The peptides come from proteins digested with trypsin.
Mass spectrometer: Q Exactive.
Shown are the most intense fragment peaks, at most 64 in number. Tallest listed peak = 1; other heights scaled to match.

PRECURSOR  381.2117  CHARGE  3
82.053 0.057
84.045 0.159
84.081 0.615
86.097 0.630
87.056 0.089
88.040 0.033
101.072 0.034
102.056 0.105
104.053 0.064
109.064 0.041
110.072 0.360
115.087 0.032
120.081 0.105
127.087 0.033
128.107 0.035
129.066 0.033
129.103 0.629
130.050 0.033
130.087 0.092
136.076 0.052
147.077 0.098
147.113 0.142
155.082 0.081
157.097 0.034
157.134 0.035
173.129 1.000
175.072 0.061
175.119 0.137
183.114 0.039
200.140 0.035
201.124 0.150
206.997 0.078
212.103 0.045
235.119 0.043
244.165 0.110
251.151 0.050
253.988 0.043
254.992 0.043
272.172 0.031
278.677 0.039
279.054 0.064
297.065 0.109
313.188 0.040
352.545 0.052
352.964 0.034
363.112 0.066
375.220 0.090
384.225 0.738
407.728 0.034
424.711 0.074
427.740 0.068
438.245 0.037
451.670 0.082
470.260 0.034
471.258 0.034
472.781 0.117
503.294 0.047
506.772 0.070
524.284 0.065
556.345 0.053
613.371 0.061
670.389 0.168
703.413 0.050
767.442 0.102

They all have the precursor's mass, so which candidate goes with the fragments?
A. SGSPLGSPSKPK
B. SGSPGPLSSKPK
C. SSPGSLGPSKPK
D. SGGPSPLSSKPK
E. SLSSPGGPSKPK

Candidate E. The b and y ions that match come to 4 for A, 2 for B, 6 for C, 2 for D and 11 for E.

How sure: 99%
Interpreted peaks: [(147.113, "y_1"), (244.165, "y_2"), (556.345, "y_5"), (278.677, "y_5(2+)"), (613.371, "y_6"), (670.389, "y_7"), (767.442, "y_8"), (384.225, "y_8(2+)"), (427.740, "y_9(2+)"), (471.258, "y_10(2+)"), (201.124, "b_2"), (129.103, "y_1-H2O"), (130.087, "y_1-NH3"), (375.220, "y_8-H2O(2+)"), (183.114, "b_2-H2O"), (173.129, "a_2"), (127.087, "int(PG-CO)"), (147.077, "int(SS-CO)"), (155.082, "int(PG)"), (175.072, "int(SS)"), (212.103, "int(PGG)"), (313.188, "int(PSK)"), (524.284, "int(PGGPSK)"), (84.081, "imm K-NH3"), (86.097, "imm L/I")]